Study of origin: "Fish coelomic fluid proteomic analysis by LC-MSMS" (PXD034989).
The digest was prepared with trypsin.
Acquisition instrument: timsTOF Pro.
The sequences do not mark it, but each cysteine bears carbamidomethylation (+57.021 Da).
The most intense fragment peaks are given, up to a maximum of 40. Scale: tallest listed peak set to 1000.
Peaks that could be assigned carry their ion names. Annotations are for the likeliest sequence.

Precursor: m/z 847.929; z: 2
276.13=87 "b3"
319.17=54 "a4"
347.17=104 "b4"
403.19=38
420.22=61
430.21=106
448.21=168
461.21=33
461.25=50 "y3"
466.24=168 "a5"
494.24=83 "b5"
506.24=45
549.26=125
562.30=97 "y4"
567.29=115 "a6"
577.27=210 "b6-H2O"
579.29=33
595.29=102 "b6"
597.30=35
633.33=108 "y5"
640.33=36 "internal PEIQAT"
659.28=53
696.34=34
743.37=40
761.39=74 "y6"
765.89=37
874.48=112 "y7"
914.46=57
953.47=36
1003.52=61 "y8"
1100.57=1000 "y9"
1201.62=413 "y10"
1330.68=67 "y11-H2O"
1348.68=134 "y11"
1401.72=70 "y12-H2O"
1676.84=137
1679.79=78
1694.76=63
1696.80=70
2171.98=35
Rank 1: FGAAFTPEIQATWQK (secure)
Intensity explained: 71%; Bond coverage: 10 of 14; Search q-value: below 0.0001; Neutral mass: 1693.843 Da